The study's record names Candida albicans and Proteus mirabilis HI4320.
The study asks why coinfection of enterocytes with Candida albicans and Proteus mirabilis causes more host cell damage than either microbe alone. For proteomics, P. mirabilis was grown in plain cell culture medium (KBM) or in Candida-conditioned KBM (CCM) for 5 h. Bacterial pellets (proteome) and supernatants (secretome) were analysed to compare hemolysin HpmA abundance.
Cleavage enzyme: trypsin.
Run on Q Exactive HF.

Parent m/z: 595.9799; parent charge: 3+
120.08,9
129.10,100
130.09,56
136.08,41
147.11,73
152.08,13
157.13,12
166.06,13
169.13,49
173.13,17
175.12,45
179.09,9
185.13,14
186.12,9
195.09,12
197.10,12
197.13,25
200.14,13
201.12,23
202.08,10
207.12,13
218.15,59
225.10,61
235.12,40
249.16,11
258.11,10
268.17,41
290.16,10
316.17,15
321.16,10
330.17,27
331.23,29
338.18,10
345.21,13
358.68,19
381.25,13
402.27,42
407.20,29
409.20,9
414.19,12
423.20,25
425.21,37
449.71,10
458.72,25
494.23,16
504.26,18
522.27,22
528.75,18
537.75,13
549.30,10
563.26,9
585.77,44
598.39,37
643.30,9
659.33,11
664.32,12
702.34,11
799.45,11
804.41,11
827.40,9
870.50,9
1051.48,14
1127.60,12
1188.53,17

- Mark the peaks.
  129.10 y1-18 | 130.09 y1-17 | 147.11 y1 | 157.13 internal AL-28 | 169.13 internal PV-28 | 185.13 internal AL | 195.09 internal HG | 197.10 a2 | 197.13 internal PV | 200.14 y2-18 | 201.12 y2-17 | 202.08 internal SN | 207.12 internal PH-28 | 218.15 y2 | 225.10 b2 | 235.12 internal PH | 258.11 internal GEA | 268.17 internal PVA | 321.16 b6-18(2+) | 330.17 b6(2+) | 331.23 y3 | 338.18 b3 | 358.68 b7(2+) | 381.25 internal PVAL | 402.27 y4 | 407.20 b4-18 | 414.19 b8-18(2+) | 423.20 b8(2+) | 425.21 b4 | 449.71 b9-18(2+) | 458.72 b9(2+) | 494.23 b10(2+) | 504.26 b5-18 | 522.27 b5 | 528.75 b11-18(2+) | 537.75 b11(2+) | 563.26 internal PHGEAA | 585.77 b12-18(2+) | 598.39 y6 | 643.30 b13(2+) | 659.33 b6 | 870.50 y9 | 1127.60 y12 | 1188.53 b12

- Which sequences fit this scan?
  HSISPHGEAASNPVALAK
Certainty: 99%

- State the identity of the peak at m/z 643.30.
  m/z 643.30 is labelled b13(2+), which refers to the first 13 residues (HSISPHGEAASNP), charge 2+.

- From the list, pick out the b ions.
  b2, b3, b4, b5, b6, b7, b8, b9, b10, b11, b12 and b13.

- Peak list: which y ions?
  y1, y2, y3, y4, y6, y9 and y12.